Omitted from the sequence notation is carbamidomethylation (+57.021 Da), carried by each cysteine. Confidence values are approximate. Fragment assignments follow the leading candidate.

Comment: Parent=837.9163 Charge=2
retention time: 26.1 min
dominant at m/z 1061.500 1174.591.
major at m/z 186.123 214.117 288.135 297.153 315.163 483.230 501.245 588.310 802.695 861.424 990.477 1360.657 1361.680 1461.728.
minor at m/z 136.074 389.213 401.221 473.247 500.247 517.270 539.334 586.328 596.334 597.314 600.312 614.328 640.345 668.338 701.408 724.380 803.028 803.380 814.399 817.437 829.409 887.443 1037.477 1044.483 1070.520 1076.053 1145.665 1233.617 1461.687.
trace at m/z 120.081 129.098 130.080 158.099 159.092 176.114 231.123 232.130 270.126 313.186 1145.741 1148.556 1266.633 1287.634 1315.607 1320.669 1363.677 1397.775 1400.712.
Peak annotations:
* 1061.500 = y(9)
* 1174.591 = y(10)
* 1461.728 = y(12)
* 990.477 = y(8)
* 483.230 = b(4)-H2O
* 1360.657 = y(11)
* 214.117 = b(2)
* 186.123 = a(2)
* 315.163 = b(3)
* 861.424 = y(7)
* 288.135 = int(TW)
* 501.245 = b(4)
* 588.310 = y(5)
* 297.153 = b(3)-H2O
* 701.408 = y(6)
* 389.213 = y(3)
* 1044.483 = y(9)-NH3
* 829.409 = prec-NH3++
* 517.270 = y(4)
* 814.399 = b(7)
* 614.328 = b(5)
* 597.314 = b(5)-NH3
* 668.338 = b(6)-NH3
* 473.247 = a(4)
* 500.247 = y(4)-NH3
* 313.186 = int(IAQ)
* 159.092 = imm(W)
Sequence: NVTWIAECIAQNQK
ID confidence: 0.99
Modifications: only the fixed ones
Molecular formula: C72H115N21O23S
Calculated mass: 1673.8195 Da
Mass error: -0.9 ppm
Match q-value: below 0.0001
Order taken from the database: N1-V2, N12-K14

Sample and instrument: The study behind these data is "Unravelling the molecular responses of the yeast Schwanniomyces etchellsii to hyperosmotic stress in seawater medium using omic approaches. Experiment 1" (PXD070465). Sample details: organism: Schwanniomyces etchellsii; strain: CECT 11406; material: yeast cells. Proteolytic enzyme: trypsin. Instrument used: TripleTOF 6600+.